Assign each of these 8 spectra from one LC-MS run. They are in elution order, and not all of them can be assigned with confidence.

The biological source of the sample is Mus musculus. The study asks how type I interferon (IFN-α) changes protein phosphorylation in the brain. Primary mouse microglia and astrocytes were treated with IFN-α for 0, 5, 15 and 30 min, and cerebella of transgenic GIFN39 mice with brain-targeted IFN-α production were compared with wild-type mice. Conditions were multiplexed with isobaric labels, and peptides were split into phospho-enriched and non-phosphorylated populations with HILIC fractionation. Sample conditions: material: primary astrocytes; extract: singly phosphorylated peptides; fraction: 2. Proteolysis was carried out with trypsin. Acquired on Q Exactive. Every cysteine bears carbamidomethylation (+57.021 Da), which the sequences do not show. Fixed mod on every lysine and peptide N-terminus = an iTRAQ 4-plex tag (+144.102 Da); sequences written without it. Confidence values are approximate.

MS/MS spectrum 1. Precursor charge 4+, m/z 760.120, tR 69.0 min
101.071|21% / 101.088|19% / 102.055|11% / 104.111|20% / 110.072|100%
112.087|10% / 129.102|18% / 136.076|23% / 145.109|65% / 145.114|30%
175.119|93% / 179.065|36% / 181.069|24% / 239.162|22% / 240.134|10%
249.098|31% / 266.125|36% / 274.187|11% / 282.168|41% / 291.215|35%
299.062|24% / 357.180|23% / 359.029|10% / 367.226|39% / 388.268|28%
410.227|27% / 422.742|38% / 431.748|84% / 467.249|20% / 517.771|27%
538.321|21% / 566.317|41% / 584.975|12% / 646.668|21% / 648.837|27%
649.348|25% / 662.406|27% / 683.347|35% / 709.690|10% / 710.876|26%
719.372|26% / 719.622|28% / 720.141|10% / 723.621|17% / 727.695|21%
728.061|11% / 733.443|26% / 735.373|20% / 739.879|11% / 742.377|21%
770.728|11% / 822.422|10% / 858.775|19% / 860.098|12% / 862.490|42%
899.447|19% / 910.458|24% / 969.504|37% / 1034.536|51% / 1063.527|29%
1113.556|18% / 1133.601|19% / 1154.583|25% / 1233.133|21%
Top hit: HQGVM(ox)VGMGQKDS(ph)YVGDEAQSKR at M+2
Probability correct: 95%
Mods: oxidation on M5 and phosphorylation on S13
Annotated peaks:
* 110.072 = immonium H
* 175.119 = y1
* 431.748 = y6 2+
* 145.109 = tag ion
* 1034.536 = y8
* 862.490 = y6
* 282.168 = b1
* 566.317 = b4
* 367.226 = y5 2+
* 422.742 = y6-H2O 2+
* 969.504 = y15-H3PO4 2+
* 683.347 = y11-H3PO4 2+
* 1063.527 = y17-H3PO4 2+
* 410.227 = b2
* 517.771 = y8 2+
* 662.406 = y4
* 648.837 = y10 2+
* 733.443 = y5
* 136.076 = immonium Y
* 357.180 = b5 2+
* 101.071 = immonium Q
* 538.321 = a4
* 467.249 = b3
* 1133.601 = y9
* 102.055 = immonium E
* 112.087 = immonium R-NH3

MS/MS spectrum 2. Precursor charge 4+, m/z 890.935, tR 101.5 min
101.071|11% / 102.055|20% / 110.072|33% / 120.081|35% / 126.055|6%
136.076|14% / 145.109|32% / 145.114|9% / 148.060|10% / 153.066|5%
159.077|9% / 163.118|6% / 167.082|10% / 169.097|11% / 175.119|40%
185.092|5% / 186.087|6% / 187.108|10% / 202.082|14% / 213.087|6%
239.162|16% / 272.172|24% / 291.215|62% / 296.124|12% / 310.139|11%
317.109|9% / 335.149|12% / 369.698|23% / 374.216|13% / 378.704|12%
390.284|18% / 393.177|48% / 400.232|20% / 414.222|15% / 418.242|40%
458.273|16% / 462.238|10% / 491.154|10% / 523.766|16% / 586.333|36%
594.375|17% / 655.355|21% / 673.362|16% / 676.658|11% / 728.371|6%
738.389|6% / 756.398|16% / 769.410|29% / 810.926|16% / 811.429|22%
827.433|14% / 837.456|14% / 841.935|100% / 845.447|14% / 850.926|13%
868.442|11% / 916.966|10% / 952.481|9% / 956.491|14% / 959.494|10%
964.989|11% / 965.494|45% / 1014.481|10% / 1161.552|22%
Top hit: ATTPASTANSDVSAIPPDT(ph)PSKEDNEGFVK at M+2
Probability correct: 98%
Mods: phosphorylation on T19
Annotated peaks:
* 291.215 = y1
* 965.494 = y15-H3PO4 2+
* 418.242 = b3
* 586.333 = b5
* 120.081 = immonium F
* 145.109 = tag ion
* 769.410 = y11 2+
* 1161.552 = b11
* 811.429 = y12-H3PO4 2+ iso1
* 655.355 = b6-H2O
* 400.232 = b3-H2O
* 102.055 = immonium E
* 390.284 = y2
* 594.375 = y4
* 756.398 = b7-H2O
* 673.362 = b6
* 810.926 = y12-H3PO4 2+
* 837.456 = y6
* 827.433 = b8-H2O
* 845.447 = b8
* 202.082 = int NS
* 169.097 = int PA
* 868.442 = y13-H3PO4 2+
* 310.139 = int PPD
* 676.658 = y15 3+
* 1014.481 = y15 2+
* 167.082 = int PS-H2O
* 959.494 = b9
* 916.966 = y14-H3PO4 2+
* 491.154 = int PPDT(ph)
* 187.108 = int VS
* 317.109 = int NSD
* 159.077 = int AS
* 952.481 = y7
* 186.087 = int AN
* 213.087 = int PD
* 185.092 = int PS

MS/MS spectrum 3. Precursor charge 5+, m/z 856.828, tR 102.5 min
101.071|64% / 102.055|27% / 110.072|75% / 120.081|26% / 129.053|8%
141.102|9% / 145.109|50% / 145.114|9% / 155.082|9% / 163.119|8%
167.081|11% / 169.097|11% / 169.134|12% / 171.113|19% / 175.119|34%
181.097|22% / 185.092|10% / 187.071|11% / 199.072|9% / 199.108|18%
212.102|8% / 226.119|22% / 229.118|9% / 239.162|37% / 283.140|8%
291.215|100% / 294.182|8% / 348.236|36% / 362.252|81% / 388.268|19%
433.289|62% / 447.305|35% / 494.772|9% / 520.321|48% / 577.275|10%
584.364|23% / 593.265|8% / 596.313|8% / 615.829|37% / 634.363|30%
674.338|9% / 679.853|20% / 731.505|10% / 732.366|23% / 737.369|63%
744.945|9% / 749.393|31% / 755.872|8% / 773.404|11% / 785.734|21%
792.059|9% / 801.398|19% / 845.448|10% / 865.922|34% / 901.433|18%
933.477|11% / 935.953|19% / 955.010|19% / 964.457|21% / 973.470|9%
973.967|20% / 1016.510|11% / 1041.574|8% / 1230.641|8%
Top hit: HKFQSQADQDQQ(deam)AS(ph)GLQSPPSRDLSPTLLDNSAAK at M+1
Probability correct: 80%
Other candidates: HKFQSQADQDQ(deam)QAS(ph)GLQSPPSRDLSPTLLDNSAAK at M+1, probability 5%
Annotated peaks, assuming the first:
* 291.215 = y1
* 362.252 = y2
* 110.072 = immonium H
* 101.071 = immonium Q
* 737.369 = b10 2+
* 433.289 = y3
* 145.109 = tag ion
* 520.321 = y4
* 615.829 = b8 2+
* 865.922 = b12 2+
* 749.393 = y6
* 634.363 = y5
* 120.081 = immonium F
* 732.366 = y6-NH3
* 181.097 = int PT-H2O
* 964.457 = b15-H3PO4 2+
* 679.853 = b9 2+
* 935.953 = b14-H3PO4 2+
* 955.010 = y17-NH3 2+
* 801.398 = b11 2+
* 171.113 = int GL
* 901.433 = b13 2+
* 199.108 = int PT
* 167.081 = int SP-H2O
* 187.071 = int AD
* 185.092 = int SP
* 845.448 = y7-NH3
* 229.118 = int DL
* 1230.641 = b8

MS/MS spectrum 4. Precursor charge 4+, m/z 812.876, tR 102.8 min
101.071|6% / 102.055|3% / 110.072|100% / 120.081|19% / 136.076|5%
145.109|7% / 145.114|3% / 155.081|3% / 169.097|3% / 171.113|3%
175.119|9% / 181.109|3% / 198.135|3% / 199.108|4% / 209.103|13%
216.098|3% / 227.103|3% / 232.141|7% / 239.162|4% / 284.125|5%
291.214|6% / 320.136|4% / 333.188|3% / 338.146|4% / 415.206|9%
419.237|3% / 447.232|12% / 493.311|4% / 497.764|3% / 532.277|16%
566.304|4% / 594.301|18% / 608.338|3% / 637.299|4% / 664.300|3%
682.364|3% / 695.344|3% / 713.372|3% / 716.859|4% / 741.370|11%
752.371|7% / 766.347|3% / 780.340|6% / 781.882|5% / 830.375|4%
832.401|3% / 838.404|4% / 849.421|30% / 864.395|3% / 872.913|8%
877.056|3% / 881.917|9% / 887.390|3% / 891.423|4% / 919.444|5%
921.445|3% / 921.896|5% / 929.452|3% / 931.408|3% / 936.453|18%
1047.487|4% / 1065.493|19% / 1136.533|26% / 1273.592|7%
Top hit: SSQFFPRS(ph)PSANENSLHAESPGFSQASR at M+2
Probability correct: 95%
Mods: phosphorylation on S8
Annotated peaks:
* 110.072 = immonium H
* 849.421 = y8
* 1136.533 = y11
* 120.081 = immonium F
* 1065.493 = y10
* 936.453 = y9
* 594.301 = b4
* 532.277 = b8-H3PO4 2+
* 209.103 = int HA
* 447.232 = b3
* 741.370 = b5
* 175.119 = y1
* 881.917 = b15-H3PO4 2+
* 752.371 = y7
* 1273.592 = y12
* 232.141 = b1
* 145.109 = tag ion
* 101.071 = immonium Q
* 921.896 = b15-H2O 2+
* 320.136 = int HAE-H2O
* 566.304 = a4
* 637.299 = y12 2+
* 838.404 = b14-H3PO4 2+
* 1047.487 = y10-H2O
* 830.375 = b13 2+
* 716.859 = b12-H3PO4 2+
* 338.146 = int HAE
* 832.401 = y8-NH3
* 181.109 = int HA-CO
* 333.188 = y3
* 155.081 = int PG
* 695.344 = y6
* 713.372 = a5
* 664.300 = b10-H2O 2+
* 216.098 = int SQ
* 102.055 = immonium E
* 419.237 = a3
* 887.390 = b14 2+
* 497.764 = b7 2+

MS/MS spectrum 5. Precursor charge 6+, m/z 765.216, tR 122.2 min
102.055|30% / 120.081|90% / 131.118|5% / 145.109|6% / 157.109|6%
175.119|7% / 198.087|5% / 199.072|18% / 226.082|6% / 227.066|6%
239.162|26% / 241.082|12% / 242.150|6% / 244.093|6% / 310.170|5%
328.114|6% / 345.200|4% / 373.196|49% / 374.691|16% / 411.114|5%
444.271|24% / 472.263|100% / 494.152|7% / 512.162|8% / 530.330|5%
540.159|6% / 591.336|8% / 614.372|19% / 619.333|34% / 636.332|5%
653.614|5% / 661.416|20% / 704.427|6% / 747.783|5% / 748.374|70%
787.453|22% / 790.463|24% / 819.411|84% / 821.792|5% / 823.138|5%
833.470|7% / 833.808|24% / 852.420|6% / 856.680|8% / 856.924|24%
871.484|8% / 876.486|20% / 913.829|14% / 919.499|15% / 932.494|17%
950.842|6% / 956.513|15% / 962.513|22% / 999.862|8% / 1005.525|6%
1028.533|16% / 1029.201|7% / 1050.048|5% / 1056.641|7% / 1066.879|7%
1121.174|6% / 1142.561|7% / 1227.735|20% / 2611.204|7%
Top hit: GGNVFEALIQDDS(ph)EEEEEEEENRVLKPAKPEKNR at M+2
Probability correct: 55%
Other candidates: GGNVFEALIQDDS(ph)EEEEEEEEN(deam)RVLKPAKPEKNR at M+1, probability 35%
A deamidated peptide is hard to tell from a heavier isotope of the unmodified one.
Annotated peaks, assuming the first:
* 472.263 = b4
* 120.081 = immonium F
* 819.411 = b7
* 748.374 = b6
* 373.196 = b3
* 619.333 = b5
* 102.055 = immonium E
* 444.271 = a4
* 833.808 = y17 3+ iso1
* 790.463 = y16 3+
* 787.453 = y5
* 962.513 = y20 3+
* 876.486 = y18 3+
* 1227.735 = y8
* 661.416 = y13 3+
* 614.372 = y8 2+
* 932.494 = b8
* 919.499 = y19 3+
* 591.336 = a5
* 175.119 = y1
* 833.470 = y17 3+
* 242.150 = int IQ
* 145.109 = tag ion
* 1005.525 = y21 3+
* 704.427 = y14 3+
* 157.109 = y1-H2O
* 244.093 = int QD
* 530.330 = y6 2+
* 345.200 = a3

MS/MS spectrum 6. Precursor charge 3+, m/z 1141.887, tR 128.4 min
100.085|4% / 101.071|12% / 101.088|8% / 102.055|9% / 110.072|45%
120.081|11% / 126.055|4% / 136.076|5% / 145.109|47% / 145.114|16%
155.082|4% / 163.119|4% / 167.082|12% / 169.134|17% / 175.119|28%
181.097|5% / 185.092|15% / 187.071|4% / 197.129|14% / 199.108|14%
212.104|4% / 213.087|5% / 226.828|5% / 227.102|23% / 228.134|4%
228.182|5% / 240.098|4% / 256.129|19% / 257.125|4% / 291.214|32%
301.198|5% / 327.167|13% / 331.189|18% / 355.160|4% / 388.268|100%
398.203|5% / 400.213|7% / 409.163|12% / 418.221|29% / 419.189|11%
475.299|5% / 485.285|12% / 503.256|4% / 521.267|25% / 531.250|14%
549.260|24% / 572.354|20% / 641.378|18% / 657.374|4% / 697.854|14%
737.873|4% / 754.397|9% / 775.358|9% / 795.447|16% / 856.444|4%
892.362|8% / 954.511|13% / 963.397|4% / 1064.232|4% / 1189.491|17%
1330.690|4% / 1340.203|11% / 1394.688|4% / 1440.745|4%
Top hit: WSMPELAEVEENKKMS(ph)QPGS(ph)PSPK at M+1
Probability correct: 85%
Other candidates: WSMPELAEVEEN(deam)KKMS(ph)QPGS(ph)PSPK, probability 5%
A deamidated peptide is hard to tell from a heavier isotope of the unmodified one.
Mods: phosphorylation on S16 and phosphorylation on S20
Annotated peaks, assuming the first:
* 388.268 = y2
* 145.109 = tag ion
* 291.214 = y1
* 418.221 = b2
* 521.267 = a3
* 549.260 = b3
* 572.354 = y4
* 641.378 = y5-H3PO4
* 331.189 = b1
* 795.447 = y7-H3PO4
* 531.250 = b3-H2O
* 101.071 = immonium Q
* 775.358 = b5
* 102.055 = immonium E
* 400.213 = b2-H2O
* 475.299 = y3

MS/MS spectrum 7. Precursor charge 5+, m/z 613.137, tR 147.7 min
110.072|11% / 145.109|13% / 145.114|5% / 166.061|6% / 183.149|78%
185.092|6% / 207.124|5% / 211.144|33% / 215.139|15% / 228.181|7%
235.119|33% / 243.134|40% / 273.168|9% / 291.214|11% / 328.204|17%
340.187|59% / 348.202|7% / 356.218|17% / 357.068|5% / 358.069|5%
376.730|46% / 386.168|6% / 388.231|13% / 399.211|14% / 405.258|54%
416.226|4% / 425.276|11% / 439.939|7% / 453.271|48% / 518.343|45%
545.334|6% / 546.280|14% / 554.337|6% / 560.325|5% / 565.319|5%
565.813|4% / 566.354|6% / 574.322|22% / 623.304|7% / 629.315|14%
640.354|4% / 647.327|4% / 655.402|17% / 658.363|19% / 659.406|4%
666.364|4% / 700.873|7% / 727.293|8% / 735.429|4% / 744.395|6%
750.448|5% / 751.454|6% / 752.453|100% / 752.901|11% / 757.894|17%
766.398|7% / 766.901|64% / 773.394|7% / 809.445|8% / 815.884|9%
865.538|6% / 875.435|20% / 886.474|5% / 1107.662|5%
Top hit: QGS(ph)FTIDKPSSNIPIELIPHINK at M+1
Probability correct: 99%
Mods: phosphorylation on S3
Annotated peaks:
* 752.453 = y5
* 183.149 = int IP-CO
* 766.901 = b12-H3PO4 2+
* 340.187 = int PIE
* 405.258 = y2
* 453.271 = int IPIE
* 376.730 = y5 2+
* 518.343 = y3
* 243.134 = int IE
* 211.144 = int IP
* 235.119 = int PH
* 574.322 = b8-H3PO4 2+
* 875.435 = b7-H3PO4
* 655.402 = y4
* 328.204 = y4 2+
* 356.218 = int IEL
* 215.139 = int TI
* 546.280 = b4-H3PO4
* 399.211 = b3-H3PO4
* 388.231 = y2-NH3
* 145.109 = tag ion
* 110.072 = immonium H
* 291.214 = y1
* 273.168 = b1
* 815.884 = b12 2+
* 727.293 = b5-H2O
* 439.939 = y10 3+
* 348.202 = int IPH
* 623.304 = b8 2+
* 554.337 = y8 2+
* 566.354 = int PIELI
* 545.334 = y8-H2O 2+
* 386.168 = int PSSN
* 865.538 = y6
* 185.092 = int PS
* 1107.662 = y8
* 207.124 = int PH-CO
* 735.429 = y5-NH3
* 666.364 = b10-H3PO4 2+
* 659.406 = y10 2+
* 647.327 = b5-H3PO4

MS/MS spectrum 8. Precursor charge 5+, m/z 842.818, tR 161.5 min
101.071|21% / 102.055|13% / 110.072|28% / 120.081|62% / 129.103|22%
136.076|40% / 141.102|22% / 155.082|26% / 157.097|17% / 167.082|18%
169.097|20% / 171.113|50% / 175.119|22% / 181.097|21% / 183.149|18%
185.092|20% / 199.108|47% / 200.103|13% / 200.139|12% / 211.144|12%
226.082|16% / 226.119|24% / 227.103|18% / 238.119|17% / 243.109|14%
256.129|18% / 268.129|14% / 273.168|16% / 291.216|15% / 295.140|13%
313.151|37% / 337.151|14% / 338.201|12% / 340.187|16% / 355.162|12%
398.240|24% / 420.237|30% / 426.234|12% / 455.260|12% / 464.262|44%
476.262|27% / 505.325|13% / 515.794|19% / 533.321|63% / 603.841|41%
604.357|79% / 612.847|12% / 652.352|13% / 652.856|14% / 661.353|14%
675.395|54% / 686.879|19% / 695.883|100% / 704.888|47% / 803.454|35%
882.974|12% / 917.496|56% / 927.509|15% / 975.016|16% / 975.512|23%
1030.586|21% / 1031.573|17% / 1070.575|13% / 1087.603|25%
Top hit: QFIAAQNLGPASGLPTPTSS(ph)PSSSSLPSPLS(ph)PTPRPFGR at M+1
Probability correct: 10%
Other candidates: QFIAAQNLGPASGLPTPTSS(ph)PSSSSLPS(ph)PLSPTPRPFGR at M+1, probability 10%; QFIAAQNLGPASGLPT(ph)PTSSPSSSSLPSPLS(ph)PTPRPFGR at M+1, probability 5%; QFIAAQNLGPASGLPTPTSS(ph)PSSS(ph)SLPSPLSPTPRPFGR at M+1, probability 5%
Same sequence; the site is what is uncertain.
Annotated peaks, assuming the first:
* 695.883 = y13-H3PO4 2+
* 604.357 = b4
* 533.321 = b3
* 120.081 = immonium F
* 917.496 = b7
* 675.395 = b5
* 171.113 = int LG
* 199.108 = int PT
* 464.262 = y8 2+
* 603.841 = y11-H3PO4 2+
* 313.151 = int GPAS
* 803.454 = b6
* 420.237 = b2
* 476.262 = y4
* 155.082 = int GP
* 1087.603 = b9
* 226.119 = int GPA
* 975.512 = y19-H3PO4 2+ iso1
* 141.102 = int PA-CO
* 175.119 = y1
* 101.071 = immonium Q
* 181.097 = int PT-H2O
* 1030.586 = b8
* 169.097 = int PA
* 185.092 = int PS
* 183.149 = int LP-CO
* 167.082 = int PS-H2O
* 256.129 = int PAS
* 157.097 = int PS-CO
* 238.119 = int PAS-H2O
* 273.168 = b1
* 975.016 = y19-H3PO4 2+
* 927.509 = y8
* 243.109 = int QN
* 200.103 = int AQ
* 505.325 = a3
* 1070.575 = b9-NH3
* 211.144 = int LP
* 426.234 = int PASGL
* 882.974 = y17-H3PO4 2+
* 455.260 = y8-H2O 2+